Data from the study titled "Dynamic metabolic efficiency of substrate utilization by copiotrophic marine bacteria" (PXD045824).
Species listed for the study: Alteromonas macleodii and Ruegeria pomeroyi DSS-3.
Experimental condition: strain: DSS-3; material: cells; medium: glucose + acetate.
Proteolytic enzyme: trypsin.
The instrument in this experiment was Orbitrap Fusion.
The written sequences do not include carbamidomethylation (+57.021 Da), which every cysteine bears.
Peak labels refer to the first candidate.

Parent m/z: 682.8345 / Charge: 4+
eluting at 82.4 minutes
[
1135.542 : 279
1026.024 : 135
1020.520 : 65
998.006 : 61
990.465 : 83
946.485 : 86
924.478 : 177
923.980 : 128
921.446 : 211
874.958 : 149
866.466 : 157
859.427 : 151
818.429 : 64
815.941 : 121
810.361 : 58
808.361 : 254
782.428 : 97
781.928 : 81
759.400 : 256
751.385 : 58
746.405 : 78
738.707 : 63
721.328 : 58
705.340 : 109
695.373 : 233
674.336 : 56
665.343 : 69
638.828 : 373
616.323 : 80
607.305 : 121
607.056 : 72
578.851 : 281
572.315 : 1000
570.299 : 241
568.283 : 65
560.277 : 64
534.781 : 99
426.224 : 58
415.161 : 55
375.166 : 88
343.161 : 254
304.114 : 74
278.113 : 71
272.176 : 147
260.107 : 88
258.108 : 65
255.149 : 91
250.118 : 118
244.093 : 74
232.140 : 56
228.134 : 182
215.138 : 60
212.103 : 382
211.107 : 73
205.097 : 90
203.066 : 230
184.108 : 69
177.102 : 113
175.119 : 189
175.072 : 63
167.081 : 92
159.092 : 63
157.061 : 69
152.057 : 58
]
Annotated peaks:
m/z 175.119: y1
m/z 572.315: y6
m/z 534.781: y11^2
m/z 570.299: y12^2
m/z 638.828: y13^2
m/z 426.224: y13^3
m/z 695.373: y14^2
m/z 759.400: y15^2
m/z 815.941: y16^2
m/z 866.466: y17^2
m/z 923.980: y18^2
m/z 616.323: y18^3
m/z 665.343: y19^3
m/z 1026.024: y20^2
m/z 738.707: y21^3
m/z 607.056: y23^4
m/z 203.066: b2
m/z 304.114: b3
m/z 175.072: a2
m/z 177.102: internal-GF-CO
m/z 184.108: internal-PN-CO
m/z 205.097: internal-GF
m/z 212.103: internal-PN
m/z 215.138: internal-TL
m/z 250.118: internal-NY-CO
m/z 278.113: internal-NY
m/z 375.166: internal-PNY
m/z 607.305: y23^4 iso1
m/z 924.478: y18^2 iso1
Peptide: SDTPNYGFDTLQIHAGARPDPATGAR [0.99]
Modifications: none; Elemental formula: C117H178N36O40; Theoretical neutral mass: 2727.3001 Da; Precursor error: +3.2 ppm; Bond coverage: 15 of 25; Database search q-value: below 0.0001; Protein match: O-acetylhomoserine aminocarboxypropyltransferase (SPO1431, Q5LTI3); Organism: Ruegeria pomeroyi; Observed mass: 2727.309 Da
Further peaks fit a co-eluting peptide: VQDVLSQMTEGR (2+), giving b2 228.134, y2 232.140, b3 343.161, y6 721.328, y7 808.361, y8 921.446, y9 1020.520, y10 1135.542